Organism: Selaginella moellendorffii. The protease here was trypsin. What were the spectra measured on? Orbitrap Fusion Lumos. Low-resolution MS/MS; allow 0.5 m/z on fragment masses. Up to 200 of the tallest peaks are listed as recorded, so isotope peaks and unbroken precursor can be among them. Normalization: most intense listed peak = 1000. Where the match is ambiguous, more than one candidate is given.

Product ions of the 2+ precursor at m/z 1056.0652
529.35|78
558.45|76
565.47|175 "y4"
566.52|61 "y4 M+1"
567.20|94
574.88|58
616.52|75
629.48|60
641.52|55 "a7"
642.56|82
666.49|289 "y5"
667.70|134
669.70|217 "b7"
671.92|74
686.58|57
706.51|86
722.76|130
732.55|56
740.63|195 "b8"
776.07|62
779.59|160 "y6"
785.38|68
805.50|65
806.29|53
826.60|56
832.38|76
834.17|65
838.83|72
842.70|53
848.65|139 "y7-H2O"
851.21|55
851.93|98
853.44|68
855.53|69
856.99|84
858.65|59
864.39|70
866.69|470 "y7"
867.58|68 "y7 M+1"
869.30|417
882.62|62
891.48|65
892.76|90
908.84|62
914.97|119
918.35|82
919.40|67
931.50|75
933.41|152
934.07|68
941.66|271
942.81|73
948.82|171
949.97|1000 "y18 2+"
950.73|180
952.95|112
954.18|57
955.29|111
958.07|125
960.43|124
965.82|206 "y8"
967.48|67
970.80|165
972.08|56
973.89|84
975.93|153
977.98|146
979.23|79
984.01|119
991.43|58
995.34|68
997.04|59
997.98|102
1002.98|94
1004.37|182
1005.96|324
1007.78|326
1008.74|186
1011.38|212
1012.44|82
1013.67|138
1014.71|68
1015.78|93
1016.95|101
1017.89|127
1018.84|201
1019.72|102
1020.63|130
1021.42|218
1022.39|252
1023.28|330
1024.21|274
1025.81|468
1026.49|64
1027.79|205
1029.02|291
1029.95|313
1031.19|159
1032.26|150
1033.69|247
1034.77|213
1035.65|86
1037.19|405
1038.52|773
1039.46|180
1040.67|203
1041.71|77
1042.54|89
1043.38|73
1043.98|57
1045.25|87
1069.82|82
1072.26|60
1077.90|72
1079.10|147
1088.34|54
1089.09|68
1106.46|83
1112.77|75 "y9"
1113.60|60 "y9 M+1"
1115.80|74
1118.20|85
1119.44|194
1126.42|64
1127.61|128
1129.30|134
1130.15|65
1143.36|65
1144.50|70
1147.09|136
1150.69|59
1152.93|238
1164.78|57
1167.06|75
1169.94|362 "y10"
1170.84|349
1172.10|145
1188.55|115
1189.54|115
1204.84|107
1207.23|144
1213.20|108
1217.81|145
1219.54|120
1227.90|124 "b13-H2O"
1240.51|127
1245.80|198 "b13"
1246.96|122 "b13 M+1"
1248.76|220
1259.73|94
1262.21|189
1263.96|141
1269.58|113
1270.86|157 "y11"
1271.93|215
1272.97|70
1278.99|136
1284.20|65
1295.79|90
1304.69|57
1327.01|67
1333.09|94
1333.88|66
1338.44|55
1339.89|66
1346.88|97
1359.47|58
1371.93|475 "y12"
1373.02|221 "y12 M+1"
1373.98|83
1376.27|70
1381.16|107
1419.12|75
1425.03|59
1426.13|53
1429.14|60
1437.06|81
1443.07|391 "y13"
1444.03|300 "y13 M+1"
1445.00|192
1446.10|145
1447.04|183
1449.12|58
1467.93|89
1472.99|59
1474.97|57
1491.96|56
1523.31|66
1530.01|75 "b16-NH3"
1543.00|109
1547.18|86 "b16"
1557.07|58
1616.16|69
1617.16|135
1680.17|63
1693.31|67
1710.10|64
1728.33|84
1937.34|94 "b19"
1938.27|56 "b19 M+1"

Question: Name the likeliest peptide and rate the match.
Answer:
#1 VIATGQVATTGM[+15.9949]VSLTYVQR [firm]

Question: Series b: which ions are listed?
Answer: b7, b8, b13, b16 and b19.

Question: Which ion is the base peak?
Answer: The ion at m/z 949.97 is y18 2+, corresponding to the last 18 residues (ATGQVATTGMVSLTYVQR), charge 2+.